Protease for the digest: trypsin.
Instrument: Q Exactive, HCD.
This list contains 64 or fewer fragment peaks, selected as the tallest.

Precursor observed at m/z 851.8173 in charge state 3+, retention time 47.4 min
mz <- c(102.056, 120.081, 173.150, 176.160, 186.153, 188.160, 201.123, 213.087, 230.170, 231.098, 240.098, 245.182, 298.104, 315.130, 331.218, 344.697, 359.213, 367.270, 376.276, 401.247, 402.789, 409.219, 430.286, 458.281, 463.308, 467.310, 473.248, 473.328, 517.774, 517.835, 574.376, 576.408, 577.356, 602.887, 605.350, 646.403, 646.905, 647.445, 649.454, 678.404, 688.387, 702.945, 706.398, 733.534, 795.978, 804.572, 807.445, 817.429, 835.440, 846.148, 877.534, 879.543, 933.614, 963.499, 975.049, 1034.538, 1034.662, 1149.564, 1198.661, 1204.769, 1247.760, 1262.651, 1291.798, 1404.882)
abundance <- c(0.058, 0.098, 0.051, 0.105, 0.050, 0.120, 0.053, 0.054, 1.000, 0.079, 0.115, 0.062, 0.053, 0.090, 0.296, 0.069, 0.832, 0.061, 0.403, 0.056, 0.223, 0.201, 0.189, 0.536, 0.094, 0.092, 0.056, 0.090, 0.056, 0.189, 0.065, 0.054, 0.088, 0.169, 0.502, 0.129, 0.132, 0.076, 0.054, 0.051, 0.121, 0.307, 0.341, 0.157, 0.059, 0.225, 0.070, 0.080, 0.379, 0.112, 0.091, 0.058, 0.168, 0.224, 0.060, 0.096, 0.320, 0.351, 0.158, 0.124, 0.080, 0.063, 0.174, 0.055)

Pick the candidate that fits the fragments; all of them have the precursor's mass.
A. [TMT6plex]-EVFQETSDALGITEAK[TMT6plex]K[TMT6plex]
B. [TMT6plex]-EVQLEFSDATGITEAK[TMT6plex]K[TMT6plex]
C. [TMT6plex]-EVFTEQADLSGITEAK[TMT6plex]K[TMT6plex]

C, [TMT6plex]-EVFTEQADLSGITEAK[TMT6plex]K[TMT6plex]. Counting the matched b and y ions gives 18 for A, 14 for B and 27 for C.

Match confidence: secure
Assignments: 230.170 (intact tag) | 359.213 (b1) | 458.281 (b2) | 605.350 (b3) | 376.276 (y1) | 835.440 (b5) | 1149.564 (b8) | 706.398 (b4) | 1034.662 (y5) | 702.945 (y9^2+) | 331.218 (a1) | 804.572 (y3) | 963.499 (b6) | 402.789 (y3^2+) | 430.286 (a2) | 517.835 (y5^2+) | 1291.798 (y8) | 602.887 (y7^2+) | 933.614 (y4) | 733.534 (y2) | 646.905 (y8^2+ isotope) | 646.403 (y8^2+) | 1204.769 (y7) | 688.387 (b4-H2O) | 846.148 (precursor-NH3^3+) | 120.081 (F immonium) | 1034.538 (b7) | 467.310 (y4^2+) | 315.130 (internal QAD) | 577.356 (a3) | 817.429 (b5-H2O) | 231.098 (internal TE) | 807.445 (a5) | 574.376 (y6^2+) | 1262.651 (b9) | 367.270 (y2^2+) | 975.049 (y14^2+) | 795.978 (y11^2+) | 102.056 (E immonium) | 1404.882 (y9) | 213.087 (internal TE-H2O) | 201.123 (internal LS) | 678.404 (a4)